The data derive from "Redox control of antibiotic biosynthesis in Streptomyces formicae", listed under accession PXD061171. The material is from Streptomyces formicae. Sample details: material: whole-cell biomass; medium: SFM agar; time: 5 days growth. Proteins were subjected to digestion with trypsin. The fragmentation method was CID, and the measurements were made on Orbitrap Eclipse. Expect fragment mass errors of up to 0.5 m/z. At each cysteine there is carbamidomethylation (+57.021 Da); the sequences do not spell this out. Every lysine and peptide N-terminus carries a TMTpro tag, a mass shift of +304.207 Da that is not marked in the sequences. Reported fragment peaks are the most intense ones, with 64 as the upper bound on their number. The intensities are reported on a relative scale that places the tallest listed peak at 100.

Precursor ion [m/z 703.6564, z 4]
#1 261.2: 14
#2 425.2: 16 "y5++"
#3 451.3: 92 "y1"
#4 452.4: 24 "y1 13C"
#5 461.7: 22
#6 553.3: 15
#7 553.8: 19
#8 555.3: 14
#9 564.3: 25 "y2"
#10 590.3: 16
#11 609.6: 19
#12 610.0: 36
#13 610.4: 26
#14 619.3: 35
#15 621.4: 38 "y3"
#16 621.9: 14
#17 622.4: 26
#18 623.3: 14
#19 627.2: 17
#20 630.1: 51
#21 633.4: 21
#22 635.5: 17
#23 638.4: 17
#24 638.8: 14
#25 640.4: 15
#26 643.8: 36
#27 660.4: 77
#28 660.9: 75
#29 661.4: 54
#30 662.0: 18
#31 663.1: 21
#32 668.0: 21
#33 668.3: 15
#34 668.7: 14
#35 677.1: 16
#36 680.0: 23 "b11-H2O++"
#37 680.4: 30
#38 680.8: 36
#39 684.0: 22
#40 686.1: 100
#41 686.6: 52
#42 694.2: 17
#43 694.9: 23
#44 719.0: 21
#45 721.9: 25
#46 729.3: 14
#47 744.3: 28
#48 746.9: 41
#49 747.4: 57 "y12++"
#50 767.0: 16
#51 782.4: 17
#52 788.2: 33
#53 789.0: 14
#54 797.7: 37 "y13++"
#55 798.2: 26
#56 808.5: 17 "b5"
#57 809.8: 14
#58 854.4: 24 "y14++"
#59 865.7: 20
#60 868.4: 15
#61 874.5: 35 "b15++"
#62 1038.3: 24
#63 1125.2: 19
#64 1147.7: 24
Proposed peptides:
* AM[Oxidation]LGDIAILTGGTVISEEVGLK	very likely, 90%
Modifications: oxidation on M2; Chemical formula: C112[13C]14H217N25[15N]4O39S; Monoisotopic mass: 2810.5960 Da; Cleavages seen: 9 of 21; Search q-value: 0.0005; Neutral mass: 2810.596 Da; Order taken from the database: A1-D5, I6-I8, G11-I15, S16-E17, E18-V19